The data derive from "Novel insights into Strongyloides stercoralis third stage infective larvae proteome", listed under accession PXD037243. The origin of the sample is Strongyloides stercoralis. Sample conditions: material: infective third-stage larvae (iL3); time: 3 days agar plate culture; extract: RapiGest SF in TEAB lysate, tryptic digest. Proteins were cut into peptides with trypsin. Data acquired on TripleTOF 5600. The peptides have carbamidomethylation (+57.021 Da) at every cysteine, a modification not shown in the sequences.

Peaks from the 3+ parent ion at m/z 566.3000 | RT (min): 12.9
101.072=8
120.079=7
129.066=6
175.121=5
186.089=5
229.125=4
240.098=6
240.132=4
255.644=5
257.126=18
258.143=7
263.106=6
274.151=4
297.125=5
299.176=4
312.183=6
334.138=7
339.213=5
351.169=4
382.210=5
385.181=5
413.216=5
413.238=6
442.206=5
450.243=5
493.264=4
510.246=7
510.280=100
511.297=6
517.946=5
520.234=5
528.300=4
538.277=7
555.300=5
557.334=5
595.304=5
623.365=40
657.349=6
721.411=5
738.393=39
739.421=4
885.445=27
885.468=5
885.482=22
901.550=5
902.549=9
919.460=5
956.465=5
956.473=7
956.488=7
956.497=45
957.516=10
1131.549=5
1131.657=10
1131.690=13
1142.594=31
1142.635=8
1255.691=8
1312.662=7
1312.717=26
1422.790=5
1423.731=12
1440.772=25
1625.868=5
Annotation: {"175.121": "y1+ +R", "312.183": "y2+ +H", "510.280": "y4+ +PT", "255.644": "y4++", "623.365": "y5+ +L", "738.393": "y6+ +D", "885.468": "y7+ +F", "956.497": "y8+ +A", "1142.594": "y10+ +SV", "1255.691": "y11+ +I", "1312.717": "y12+ +G", "1440.772": "y13+ +Q", "1625.868": "y15+ +GQ", "129.066": "b2+ +AG", "257.126": "b3+ +Q", "385.181": "b4+ +Q", "442.206": "b5+ +G", "555.300": "b6+ +I", "1423.731": "y13-NH3+", "240.098": "b3-NH3+", "101.072": "a2+", "229.125": "a3+", "186.089": "internal GQ", "263.106": "internal FD", "120.079": "imm. F"}
Potential peptides: {"AGQQGISVAFDLPTHR": "very high, 99%"}
Molecular formula: C74H117N23O23
Calculated monoisotopic mass: 1695.8693 Da
Mass error: +5.2 ppm
Intensity explained: 61%
Bonds covered: 13 of 15
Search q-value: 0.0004
Protein: methylmalonyl-CoA mutase (A0A0K0EKK3)
Residues: 120-135